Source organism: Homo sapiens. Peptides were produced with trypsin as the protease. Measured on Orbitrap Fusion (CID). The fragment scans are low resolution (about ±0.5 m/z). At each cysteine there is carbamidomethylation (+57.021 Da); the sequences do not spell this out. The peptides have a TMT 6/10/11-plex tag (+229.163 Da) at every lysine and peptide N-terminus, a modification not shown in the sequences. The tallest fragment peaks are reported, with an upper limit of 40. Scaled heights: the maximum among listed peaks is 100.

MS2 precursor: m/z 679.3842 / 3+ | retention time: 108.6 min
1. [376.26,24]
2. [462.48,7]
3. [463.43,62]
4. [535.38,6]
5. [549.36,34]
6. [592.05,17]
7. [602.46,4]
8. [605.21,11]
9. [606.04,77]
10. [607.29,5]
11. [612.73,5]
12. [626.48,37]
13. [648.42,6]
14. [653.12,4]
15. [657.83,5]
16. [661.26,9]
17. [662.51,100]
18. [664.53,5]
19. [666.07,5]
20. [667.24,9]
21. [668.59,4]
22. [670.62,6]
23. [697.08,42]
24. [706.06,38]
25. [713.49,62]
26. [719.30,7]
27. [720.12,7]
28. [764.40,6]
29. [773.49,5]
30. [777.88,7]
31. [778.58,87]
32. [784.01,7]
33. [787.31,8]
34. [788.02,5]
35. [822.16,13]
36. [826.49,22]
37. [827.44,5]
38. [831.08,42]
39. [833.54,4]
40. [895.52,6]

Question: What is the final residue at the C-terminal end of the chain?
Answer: The residue is lysine (K).

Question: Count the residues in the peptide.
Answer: It contains 13 residues.

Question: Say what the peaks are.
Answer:
y1	376.26
y2	463.43
y3	626.48
y4	713.49
y5	826.49
b7++	549.36
b8++	606.04
b9++	662.51
b10++	706.06
b12++	831.08
b10-H2O++	697.08
b11-H2O++	778.58
b12-H2O++	822.16
y9-H2O++ or y9-NH3++	661.26
y5 isotope	827.44

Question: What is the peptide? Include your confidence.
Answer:
#1 HFPSVNWLISYSK 0.99

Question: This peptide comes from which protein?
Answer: V-type proton ATPase catalytic subunit A (ATP6V1A, P38606), residues 444 to 456.

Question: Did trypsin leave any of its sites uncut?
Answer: The peptide contains none.